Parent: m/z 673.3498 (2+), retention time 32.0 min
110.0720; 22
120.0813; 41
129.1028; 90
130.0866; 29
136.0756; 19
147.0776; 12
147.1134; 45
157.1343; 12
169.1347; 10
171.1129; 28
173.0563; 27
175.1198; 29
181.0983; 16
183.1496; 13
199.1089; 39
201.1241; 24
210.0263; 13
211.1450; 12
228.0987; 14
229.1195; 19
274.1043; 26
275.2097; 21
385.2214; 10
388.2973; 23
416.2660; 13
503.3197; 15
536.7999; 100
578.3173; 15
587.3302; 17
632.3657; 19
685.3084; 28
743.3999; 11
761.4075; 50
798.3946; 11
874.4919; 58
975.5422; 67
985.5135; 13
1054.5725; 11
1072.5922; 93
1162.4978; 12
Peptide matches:
- GDTPTLEEDLKK (secure)
Mods: none; Formula: C57H96N14O23; Precursor mass error: +5.8 ppm; Backbone bonds with an ion: 10 of 11; Observed mass: 1344.685 Da; Specificity: one end was not made by the enzyme; Order taken from the database: G1-D2
Matched peaks:
129.10	y1-H2O
130.09	y1-NH3
147.11	y1
171.11	internal-TP-CO
173.06	b2
181.10	internal-TP-H2O
199.11	internal-TP
201.12	internal-DL-CO
229.12	internal-DL
274.10	b3
275.21	y2
388.30	y3
503.32	y4
536.80	y9^2+
578.32	y10-H2O^2+
587.33	y10^2+
632.37	y5
685.31	internal-PTLEED
743.40	y6-H2O
761.41	y6
874.49	y7
975.54	y8
1072.59	y9

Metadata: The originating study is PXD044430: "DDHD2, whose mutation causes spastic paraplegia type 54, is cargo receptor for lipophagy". The sample was prepared from Homo sapiens. Sample conditions: strain: 293T; material: cell lysate; genotype: FLAG-DDHD2 overexpression; treatment: oleic acid; extract: anti-FLAG immunoprecipitation. Protease: trypsin. Mass spectrometer: Orbitrap Fusion Lumos. Fragmentation method: HCD.